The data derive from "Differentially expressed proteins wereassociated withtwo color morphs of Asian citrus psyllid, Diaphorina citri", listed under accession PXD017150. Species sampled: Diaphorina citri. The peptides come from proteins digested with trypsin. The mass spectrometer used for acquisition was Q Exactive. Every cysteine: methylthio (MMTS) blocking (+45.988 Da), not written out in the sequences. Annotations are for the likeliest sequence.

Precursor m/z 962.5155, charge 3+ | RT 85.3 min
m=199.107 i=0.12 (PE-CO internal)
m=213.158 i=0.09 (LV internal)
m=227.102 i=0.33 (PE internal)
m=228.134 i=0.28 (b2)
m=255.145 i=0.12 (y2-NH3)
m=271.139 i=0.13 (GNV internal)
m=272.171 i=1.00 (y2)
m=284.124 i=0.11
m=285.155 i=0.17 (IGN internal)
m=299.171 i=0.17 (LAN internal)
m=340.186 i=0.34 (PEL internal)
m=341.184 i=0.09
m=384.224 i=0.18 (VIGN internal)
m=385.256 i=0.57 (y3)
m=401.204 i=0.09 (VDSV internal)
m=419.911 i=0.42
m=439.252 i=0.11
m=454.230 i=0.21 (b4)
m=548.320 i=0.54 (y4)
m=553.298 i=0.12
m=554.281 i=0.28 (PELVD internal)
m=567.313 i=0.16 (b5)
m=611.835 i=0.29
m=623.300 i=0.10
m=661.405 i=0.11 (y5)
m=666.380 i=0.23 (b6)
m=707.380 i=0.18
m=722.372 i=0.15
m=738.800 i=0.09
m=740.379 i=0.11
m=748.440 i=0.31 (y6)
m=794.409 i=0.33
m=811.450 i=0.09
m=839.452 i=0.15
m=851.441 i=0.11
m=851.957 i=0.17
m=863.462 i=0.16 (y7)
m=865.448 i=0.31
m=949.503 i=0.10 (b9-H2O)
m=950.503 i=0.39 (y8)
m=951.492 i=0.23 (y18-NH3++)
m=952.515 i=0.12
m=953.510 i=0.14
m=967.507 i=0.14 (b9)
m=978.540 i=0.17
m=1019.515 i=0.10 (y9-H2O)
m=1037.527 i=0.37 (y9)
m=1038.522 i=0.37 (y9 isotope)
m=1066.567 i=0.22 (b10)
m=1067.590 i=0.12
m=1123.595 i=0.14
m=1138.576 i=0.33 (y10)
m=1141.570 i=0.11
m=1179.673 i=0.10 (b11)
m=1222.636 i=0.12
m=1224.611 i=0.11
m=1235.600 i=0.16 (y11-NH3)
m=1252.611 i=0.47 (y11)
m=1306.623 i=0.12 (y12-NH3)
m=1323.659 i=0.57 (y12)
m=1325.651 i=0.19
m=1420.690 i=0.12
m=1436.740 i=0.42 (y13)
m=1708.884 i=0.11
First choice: INPELVDSVVIGNVLANTSSDSIYLPR
ID confidence: 0.99
Mods: none
Calculated monoisotopic mass: 2884.5182 Da
Precursor error: +2.2 ppm
Organism: Diaphorina citri
Observed mass: 2884.525 Da
Order taken from the database: I1-N2, P3-E4, D7-V9, G12-V14, P26-R27